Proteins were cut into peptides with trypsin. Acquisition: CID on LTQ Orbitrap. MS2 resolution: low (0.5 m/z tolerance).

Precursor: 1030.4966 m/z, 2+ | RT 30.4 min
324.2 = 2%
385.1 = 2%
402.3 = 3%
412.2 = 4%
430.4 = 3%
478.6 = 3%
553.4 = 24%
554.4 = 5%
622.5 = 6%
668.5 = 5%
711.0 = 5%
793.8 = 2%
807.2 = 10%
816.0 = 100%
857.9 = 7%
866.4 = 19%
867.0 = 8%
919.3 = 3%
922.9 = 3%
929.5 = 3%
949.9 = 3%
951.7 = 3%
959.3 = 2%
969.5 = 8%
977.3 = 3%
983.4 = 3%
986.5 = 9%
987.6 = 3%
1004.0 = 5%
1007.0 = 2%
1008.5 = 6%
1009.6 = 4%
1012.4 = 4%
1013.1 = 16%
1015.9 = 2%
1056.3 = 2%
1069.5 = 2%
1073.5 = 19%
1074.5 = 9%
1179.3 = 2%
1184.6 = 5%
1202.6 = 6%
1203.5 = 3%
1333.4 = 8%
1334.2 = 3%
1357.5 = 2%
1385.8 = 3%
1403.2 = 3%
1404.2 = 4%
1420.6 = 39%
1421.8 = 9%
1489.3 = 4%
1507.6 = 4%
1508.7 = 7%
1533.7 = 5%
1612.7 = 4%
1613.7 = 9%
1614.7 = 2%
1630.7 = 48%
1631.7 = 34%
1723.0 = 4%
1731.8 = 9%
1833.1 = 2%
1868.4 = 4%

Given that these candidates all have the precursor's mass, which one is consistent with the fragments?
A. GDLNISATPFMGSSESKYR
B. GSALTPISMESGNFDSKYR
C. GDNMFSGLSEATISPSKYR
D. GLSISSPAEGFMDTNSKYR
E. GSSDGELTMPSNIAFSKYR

B

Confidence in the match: 99%
Fragment annotation: y4 = 553.4, y5 = 668.5, y7 = 929.5, y8 = 986.5, y9 = 1073.5, y10 = 1202.6, y11 = 1333.4, y12 = 1420.6, y12^2+ = 711.0, y13 = 1533.7, y14 = 1630.7, y14^2+ = 816.0, y15 = 1731.8, y15^2+ = 866.4, b11 = 1074.5, b15 = 1507.6, y10-18 = 1184.6, y14-18 = 1612.7, y14-17 = 1613.7, b5-18 = 412.2, b7-18 = 622.5, a5 = 402.3, y4 isotope = 554.4, y10 isotope = 1203.5, y11 isotope = 1334.2, y12 isotope = 1421.8, y14-17 isotope = 1614.7, y14 isotope = 1631.7